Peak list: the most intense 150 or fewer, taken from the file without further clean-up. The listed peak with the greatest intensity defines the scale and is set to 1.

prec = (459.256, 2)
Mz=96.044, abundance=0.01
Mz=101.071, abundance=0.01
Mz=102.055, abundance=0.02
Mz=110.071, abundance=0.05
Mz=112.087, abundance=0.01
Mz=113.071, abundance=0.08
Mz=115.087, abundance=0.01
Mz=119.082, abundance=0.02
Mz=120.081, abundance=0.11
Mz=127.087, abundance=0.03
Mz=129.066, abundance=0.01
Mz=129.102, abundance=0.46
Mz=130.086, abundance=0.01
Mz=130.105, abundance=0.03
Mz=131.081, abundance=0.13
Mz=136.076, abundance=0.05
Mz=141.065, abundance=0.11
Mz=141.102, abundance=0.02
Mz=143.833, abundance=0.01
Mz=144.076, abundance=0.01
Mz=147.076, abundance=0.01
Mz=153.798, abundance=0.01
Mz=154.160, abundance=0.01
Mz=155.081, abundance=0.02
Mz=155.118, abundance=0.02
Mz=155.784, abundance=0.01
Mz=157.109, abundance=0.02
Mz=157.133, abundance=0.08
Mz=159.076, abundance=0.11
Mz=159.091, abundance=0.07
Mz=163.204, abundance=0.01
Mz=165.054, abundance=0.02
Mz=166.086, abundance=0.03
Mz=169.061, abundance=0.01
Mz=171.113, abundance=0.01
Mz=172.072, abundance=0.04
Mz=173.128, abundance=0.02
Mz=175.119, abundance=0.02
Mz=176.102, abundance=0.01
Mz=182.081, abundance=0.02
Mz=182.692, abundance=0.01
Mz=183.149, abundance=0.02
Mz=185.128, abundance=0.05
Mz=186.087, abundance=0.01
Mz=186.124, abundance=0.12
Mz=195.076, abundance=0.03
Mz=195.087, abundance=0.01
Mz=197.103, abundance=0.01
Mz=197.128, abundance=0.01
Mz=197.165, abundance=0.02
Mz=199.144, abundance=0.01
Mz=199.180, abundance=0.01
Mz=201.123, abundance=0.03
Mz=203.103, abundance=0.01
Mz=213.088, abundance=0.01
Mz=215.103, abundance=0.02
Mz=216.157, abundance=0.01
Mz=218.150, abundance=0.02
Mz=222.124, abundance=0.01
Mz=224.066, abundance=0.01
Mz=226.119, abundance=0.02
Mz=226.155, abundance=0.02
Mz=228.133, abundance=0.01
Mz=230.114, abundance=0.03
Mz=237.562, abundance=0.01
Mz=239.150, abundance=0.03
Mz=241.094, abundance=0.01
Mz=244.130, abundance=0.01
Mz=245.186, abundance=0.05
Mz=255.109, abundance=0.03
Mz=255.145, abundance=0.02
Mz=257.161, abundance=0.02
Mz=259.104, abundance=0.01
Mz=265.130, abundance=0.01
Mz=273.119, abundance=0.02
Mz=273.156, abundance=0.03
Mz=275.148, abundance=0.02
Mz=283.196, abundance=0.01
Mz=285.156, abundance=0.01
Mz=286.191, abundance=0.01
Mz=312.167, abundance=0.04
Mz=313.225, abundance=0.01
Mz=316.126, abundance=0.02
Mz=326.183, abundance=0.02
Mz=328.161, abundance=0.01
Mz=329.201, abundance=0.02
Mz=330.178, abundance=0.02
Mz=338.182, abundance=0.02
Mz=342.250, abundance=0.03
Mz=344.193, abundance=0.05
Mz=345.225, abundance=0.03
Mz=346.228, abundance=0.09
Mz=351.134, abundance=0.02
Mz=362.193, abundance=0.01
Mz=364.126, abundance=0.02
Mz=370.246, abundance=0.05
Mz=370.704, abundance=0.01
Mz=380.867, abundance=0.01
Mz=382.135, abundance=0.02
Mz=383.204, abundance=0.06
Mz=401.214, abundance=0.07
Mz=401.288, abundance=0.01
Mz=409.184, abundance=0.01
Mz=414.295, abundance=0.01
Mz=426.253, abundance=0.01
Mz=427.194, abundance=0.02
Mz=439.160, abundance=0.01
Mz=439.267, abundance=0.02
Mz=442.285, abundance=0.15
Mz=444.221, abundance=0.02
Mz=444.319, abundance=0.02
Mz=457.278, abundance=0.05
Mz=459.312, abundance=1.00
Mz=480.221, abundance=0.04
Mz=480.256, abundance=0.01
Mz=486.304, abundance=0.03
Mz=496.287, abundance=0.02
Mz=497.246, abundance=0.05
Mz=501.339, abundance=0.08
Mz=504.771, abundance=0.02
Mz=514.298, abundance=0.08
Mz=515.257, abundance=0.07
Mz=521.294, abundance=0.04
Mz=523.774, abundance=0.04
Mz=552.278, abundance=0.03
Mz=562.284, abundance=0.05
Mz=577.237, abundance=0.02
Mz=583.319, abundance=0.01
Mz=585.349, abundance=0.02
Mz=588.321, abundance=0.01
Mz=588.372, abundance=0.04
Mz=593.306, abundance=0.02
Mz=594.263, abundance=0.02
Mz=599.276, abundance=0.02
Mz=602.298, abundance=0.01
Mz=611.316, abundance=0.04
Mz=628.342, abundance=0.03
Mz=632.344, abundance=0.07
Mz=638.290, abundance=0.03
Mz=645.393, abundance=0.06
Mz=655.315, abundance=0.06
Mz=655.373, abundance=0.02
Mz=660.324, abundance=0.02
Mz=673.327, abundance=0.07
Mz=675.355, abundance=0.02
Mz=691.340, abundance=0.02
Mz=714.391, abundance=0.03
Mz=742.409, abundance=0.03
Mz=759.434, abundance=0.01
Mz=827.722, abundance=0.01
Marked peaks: y2 +LL at 245.186, y4 +KA at 444.319, y5 +G at 501.339, y6 +S at 588.372, y7 +G at 645.393, y8 +N at 759.434, b2 +GT at 159.076, b3 +N at 273.119, b8 at 673.327, y8-NH3 at 742.409, b2-H2O at 141.065, b3-H2O at 255.109, b8-H2O at 655.315, b8-H2O 2+ at 328.161, a2 at 131.081
Peptide: GTNGSGKALL (prob. 0.99)
Mods: none
Calculated monoisotopic mass: 916.4978 Da
Bond coverage: 6 of 9
Organism: Caenorhabditis elegans
Precursor neutral mass: 916.497 Da
Termini: one end was not made by the enzyme

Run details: Material from Caenorhabditis elegans was analysed. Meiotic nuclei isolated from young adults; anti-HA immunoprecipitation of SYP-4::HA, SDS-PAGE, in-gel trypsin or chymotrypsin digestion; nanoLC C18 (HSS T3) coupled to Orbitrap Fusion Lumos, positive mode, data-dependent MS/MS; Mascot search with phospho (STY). Sample details: strain: syp-4::ha(ie29); gfp::cosa-1(meIs8); genotype: HA-tagged SYP-4, GFP-tagged COSA-1; material: meiotic nuclei from germline; time: young adult (48 hours after L1); medium: peptone-enriched nematode growth medium with E. coli OP50; treatment: bait: anti-HA antibody (SYP-4::HA); extract: anti-HA immunoprecipitation, in-gel digestion. Proteins were cut into peptides with chymotrypsin.